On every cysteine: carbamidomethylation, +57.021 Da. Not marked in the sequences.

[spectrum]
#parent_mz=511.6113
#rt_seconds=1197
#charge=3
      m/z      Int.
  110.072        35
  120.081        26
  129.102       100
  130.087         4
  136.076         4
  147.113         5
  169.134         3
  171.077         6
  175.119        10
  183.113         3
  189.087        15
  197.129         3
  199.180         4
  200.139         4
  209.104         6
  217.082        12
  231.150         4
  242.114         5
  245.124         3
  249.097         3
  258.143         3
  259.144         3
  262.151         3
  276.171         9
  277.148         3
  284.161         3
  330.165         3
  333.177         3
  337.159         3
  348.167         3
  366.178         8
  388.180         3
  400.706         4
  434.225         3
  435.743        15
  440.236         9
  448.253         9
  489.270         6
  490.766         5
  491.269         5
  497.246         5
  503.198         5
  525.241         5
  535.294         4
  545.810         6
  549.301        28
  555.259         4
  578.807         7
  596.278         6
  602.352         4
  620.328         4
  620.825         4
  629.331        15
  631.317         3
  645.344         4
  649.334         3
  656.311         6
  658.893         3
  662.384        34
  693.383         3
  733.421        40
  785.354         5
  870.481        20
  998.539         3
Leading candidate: FKTSAQHALTSVSR [almost certain]
PTMs: none
Formula: C66H109N21O21
Monoisotopic mass: 1531.8107 Da
Precursor error: +0.9 ppm
Explained intensity: 55%
Precursor neutral mass: 1531.812 Da
Stretches of unproven order: S4-A5, S11-V12
Fragment assignments:
  175.119 y1
  262.151 y2
  448.253 y4
  549.301 y5
  662.384 y6
  733.421 y7
  870.481 y8
  435.743 y8++
  998.539 y9
  578.807 y11++
  629.331 y12++
  693.383 y13++
  276.171 b2
  400.706 b7++
  245.124 y2-NH3
  490.766 y9-H2O++
  620.328 y12-H2O++
  259.144 b2-NH3
  171.077 int(TS-H2O)
  189.087 int(TS)
  209.104 int(HA)
  388.180 int(TSAQ)
  110.072 H immonium
  120.081 F immonium
  491.269 y9-H2O++ 13C
  620.825 y12-H2O++ 13C

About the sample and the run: Sample conditions: run type: standard. Ion dissociation was performed by HCD. The sample consists of synthetic peptides.